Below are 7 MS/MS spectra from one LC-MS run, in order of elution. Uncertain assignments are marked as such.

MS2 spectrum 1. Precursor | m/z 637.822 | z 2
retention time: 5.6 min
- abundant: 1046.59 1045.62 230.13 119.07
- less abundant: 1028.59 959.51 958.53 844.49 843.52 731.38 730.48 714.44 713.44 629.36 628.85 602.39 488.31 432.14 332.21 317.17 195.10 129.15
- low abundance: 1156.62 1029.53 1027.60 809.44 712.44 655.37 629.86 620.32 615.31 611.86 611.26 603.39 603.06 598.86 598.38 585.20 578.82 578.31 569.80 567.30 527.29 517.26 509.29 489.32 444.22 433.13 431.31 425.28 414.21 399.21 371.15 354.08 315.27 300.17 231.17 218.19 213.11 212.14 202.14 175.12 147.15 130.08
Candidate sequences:
* TQSDIQNGVNAK (very high, 99%)
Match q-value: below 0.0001 | Protein match: Protein GrpE (Nmar_0095, A9A134) | Residues: 69-80
Ion assignments: 147.15 -> y1, 218.19 -> y2, 332.21 -> y3, 431.31 -> y4, 488.31 -> y5, 602.39 -> y6, 730.48 -> y7, 843.52 -> y8, 958.53 -> y9, 1045.62 -> y10, 230.13 -> b2, 317.17 -> b3, 432.14 -> b4, 129.15 -> y1-H2O, 315.27 -> y3-NH3, 712.44 -> y7-H2O, 713.44 -> y7-NH3, 1027.60 -> y10-H2O, 1028.59 -> y10-NH3, 1156.62 -> y11-NH3, 212.14 -> b2-H2O, 300.17 -> b3-NH3, 527.29 -> b5-H2O, 655.37 -> b6-H2O, 202.14 -> a2, 517.26 -> a5, 628.85 -> prec-H2O(2+), 433.13 -> b4 isotope, 489.32 -> y5 isotope, 714.44 -> y7-NH3 isotope, 731.38 -> y7 isotope, 959.51 -> y9 isotope, 1046.59 -> y10 isotope

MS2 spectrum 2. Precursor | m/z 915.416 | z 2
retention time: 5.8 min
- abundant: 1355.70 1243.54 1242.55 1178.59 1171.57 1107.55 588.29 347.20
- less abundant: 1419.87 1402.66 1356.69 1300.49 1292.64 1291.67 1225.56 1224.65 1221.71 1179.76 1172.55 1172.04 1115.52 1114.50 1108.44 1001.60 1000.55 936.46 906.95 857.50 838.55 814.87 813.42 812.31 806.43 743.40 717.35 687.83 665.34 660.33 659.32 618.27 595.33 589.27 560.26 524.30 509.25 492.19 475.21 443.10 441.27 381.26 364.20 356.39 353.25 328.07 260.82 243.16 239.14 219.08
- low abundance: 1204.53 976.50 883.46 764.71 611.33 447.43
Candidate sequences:
* M[Oxidation]TSSC[Carbamidomethyl]C[Carbamidomethyl]VTNNLQASLK (low, 60%)
Ion assignments: 347.20 -> y3, 659.32 -> y6, 743.40 -> b6, 1171.57 -> b10, 243.16 -> y2-NH3, 660.33 -> y6 isotope

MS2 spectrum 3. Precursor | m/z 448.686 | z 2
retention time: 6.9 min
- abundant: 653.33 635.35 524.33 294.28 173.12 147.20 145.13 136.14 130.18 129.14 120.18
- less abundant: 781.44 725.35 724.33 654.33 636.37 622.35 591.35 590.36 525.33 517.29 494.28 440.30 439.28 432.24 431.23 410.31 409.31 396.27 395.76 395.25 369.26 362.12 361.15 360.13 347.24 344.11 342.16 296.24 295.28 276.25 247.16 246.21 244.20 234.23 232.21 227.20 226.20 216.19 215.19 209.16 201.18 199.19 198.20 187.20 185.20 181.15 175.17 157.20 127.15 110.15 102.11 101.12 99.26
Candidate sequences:
* DGAEDDFK (very high, 99%)
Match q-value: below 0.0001 | Protein match: Antibiotic biosynthesis monooxygenase (Nmar_1116, A9A4N4) | Residues: 12-19
Ion assignments: 147.20 -> y1, 294.28 -> y2, 409.31 -> y3, 524.33 -> y4, 653.33 -> y5, 724.33 -> y6, 781.44 -> y7, 173.12 -> b2, 244.20 -> b3, 129.14 -> y1-H2O, 276.25 -> y2-H2O, 226.20 -> b3-H2O, 145.13 -> a2, 216.19 -> a3, 120.18 -> F immonium, 525.33 -> y4 isotope, 654.33 -> y5 isotope, 725.35 -> y6 isotope

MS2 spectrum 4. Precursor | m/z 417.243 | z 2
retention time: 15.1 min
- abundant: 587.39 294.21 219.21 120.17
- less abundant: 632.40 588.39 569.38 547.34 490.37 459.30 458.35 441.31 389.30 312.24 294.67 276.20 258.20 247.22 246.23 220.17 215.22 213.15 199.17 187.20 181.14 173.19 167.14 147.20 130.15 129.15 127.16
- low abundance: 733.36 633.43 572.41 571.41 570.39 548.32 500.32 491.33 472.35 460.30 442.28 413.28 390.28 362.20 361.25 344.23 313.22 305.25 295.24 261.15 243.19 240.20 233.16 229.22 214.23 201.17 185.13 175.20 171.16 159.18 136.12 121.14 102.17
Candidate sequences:
* FVPTLEK (very high, 99%)
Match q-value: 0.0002 | Protein match: Peptidyl-prolyl cis-trans isomerase (Nmar_1730, A9A2U9) | Residues: 213-219
Ion assignments: 147.20 -> y1, 276.20 -> y2, 389.30 -> y3, 490.37 -> y4, 587.39 -> y5, 294.21 -> y5(2+), 247.22 -> b2, 344.23 -> b3, 129.15 -> y1-H2O, 258.20 -> y2-H2O, 472.35 -> y4-H2O, 569.38 -> y5-H2O, 229.22 -> b2-H2O, 219.21 -> a2, 390.28 -> y3 isotope, 491.33 -> y4 isotope, 588.39 -> y5 isotope

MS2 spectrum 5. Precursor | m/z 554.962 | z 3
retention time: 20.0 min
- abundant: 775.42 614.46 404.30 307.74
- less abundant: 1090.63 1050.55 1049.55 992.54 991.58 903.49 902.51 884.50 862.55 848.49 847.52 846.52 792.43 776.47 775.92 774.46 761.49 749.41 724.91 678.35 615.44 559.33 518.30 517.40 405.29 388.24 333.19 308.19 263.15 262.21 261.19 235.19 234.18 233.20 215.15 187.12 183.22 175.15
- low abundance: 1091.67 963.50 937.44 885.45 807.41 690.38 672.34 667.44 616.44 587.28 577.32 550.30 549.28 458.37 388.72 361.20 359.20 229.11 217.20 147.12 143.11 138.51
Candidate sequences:
* ITDDKVETFPIAGTR (very high, 99%)
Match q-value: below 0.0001 | Protein match: anthranilate synthase (Nmar_0911, A9A296) | Residues: 256-270
Ion assignments: 175.15 -> y1, 333.19 -> y3, 404.30 -> y4, 517.40 -> y5, 614.46 -> y6, 307.74 -> y6(2+), 761.49 -> y7, 862.55 -> y8, 991.58 -> y9, 1090.63 -> y10, 667.44 -> y12(2+), 724.91 -> y13(2+), 775.42 -> y14(2+), 215.15 -> b2, 672.34 -> b6, 902.51 -> b8, 1049.55 -> b9, 884.50 -> b8-H2O, 187.12 -> a2, 405.29 -> y4 isotope, 518.30 -> y5 isotope, 615.44 -> y6 isotope, 903.49 -> b8 isotope, 992.54 -> y9 isotope, 1050.55 -> b9 isotope, 1091.67 -> y10 isotope

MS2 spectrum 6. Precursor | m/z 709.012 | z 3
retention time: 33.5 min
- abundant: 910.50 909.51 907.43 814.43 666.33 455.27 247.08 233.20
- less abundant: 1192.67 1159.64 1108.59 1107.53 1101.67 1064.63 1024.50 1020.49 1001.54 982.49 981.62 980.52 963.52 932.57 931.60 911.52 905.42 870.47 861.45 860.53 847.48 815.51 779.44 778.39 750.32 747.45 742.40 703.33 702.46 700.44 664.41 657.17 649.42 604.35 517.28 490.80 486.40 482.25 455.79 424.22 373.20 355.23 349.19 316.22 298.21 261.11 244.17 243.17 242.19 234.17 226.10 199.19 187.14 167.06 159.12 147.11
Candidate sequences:
* VSTDNPQYLSLEDTVNMAK (very high, 99%)
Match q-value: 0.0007 | Protein match: Aldo/keto reductase (Nmar_0937, A9A2C2) | Residues: 221-239
Ion assignments: 147.11 -> y1, 349.19 -> y3, 778.39 -> y7, 907.43 -> y8, 1020.49 -> y9, 1107.53 -> y10, 187.14 -> b2, 517.28 -> b5, 742.40 -> b7, 905.42 -> b8, 159.12 -> a2, 1108.59 -> y10 isotope

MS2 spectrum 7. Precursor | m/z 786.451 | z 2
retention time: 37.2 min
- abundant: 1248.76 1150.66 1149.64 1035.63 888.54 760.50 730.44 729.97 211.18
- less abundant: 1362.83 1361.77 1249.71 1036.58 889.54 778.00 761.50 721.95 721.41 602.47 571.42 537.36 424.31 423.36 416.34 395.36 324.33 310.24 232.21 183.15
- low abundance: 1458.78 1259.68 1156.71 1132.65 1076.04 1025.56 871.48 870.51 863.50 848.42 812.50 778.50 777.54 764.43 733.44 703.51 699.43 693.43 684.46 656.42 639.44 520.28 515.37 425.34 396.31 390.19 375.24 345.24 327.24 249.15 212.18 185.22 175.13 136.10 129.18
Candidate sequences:
* IPLVNFQGTSVALGR (very high, 99%)
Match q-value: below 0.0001 | Protein match: Ribosomal protein L7Ae/L30e/S12e/Gadd45 (Nmar_0352, A9A464) | Residues: 58-72
Ion assignments: 175.13 -> y1, 232.21 -> y2, 345.24 -> y3, 416.34 -> y4, 515.37 -> y5, 602.47 -> y6, 703.51 -> y7, 760.50 -> y8, 888.54 -> y9, 1035.63 -> y10, 1149.64 -> y11, 1248.76 -> y12, 1361.77 -> y13, 1458.78 -> y14, 729.97 -> y14(2+), 211.18 -> b2, 324.33 -> b3, 423.36 -> b4, 537.36 -> b5, 684.46 -> b6, 812.50 -> b7, 1156.71 -> b11, 327.24 -> y3-H2O, 870.51 -> y9-H2O, 1132.65 -> y11-NH3, 520.28 -> b5-NH3, 183.15 -> a2, 395.36 -> a4, 656.42 -> a6, 777.54 -> prec-H2O(2+), 761.50 -> y8 isotope, 889.54 -> y9 isotope, 1036.58 -> y10 isotope, 1150.66 -> y11 isotope, 1249.71 -> y12 isotope, 1362.83 -> y13 isotope

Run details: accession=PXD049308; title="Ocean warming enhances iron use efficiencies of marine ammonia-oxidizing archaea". The specimen is from Nitrosopumilus maritimus SCM1. The sample: strain: SCM1; material: whole cells; medium: trace metal clean medium with 1 mM ammonia. The proteins were cleaved with trypsin. The data come from Orbitrap Fusion. Fragment masses are of low resolution, good to about 0.5 m/z.